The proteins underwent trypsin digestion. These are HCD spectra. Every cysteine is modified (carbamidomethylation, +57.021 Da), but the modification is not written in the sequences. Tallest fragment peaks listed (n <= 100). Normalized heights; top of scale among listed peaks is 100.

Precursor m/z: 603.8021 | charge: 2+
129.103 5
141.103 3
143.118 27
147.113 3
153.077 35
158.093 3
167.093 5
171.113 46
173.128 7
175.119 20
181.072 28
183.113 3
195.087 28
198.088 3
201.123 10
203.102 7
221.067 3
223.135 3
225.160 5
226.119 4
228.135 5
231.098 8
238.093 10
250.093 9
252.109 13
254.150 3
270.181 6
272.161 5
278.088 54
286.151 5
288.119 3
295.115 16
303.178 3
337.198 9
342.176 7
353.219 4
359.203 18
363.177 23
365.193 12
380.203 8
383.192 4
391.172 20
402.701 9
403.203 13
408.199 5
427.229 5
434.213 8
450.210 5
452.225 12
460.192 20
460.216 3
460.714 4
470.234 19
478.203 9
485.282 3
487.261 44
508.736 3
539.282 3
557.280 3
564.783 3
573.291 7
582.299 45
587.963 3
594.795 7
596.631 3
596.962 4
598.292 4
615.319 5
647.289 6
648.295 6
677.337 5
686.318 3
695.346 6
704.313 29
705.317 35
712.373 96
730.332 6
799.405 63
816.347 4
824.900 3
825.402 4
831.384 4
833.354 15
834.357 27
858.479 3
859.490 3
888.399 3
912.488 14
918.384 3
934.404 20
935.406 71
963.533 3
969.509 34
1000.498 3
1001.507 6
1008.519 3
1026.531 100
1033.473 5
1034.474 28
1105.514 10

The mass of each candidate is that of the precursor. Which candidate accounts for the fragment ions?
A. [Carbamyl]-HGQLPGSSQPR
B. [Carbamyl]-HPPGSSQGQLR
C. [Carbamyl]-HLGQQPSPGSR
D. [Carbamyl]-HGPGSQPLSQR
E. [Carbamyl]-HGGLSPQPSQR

Answer: E
Ion matches (b and y): 6 for A, 3 for B, 3 for C, 7 for D and 13 for E.

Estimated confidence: near certain, 99%
Labelled peaks:
- 1026.531: y10+
- 712.373: y6+
- 799.405: y7+
- 487.261: y4+
- 153.077: a1+
- 969.509: y9+
- 181.072: b1+
- 175.119: y1+
- 470.234: y4-NH3+
- 295.115: b3+
- 912.488: y8+
- 238.093: b2+
- 380.203: a4+
- 594.795: parent-H2O++
- 695.346: y6-NH3+
- 228.135: int. GGL
- 286.151: y2-NH3+
- 408.199: b4+
- 615.319: y5+
- 598.292: y5-NH3+
- 1008.519: y10-H2O+
- 303.178: y2+
- 158.093: y1-NH3+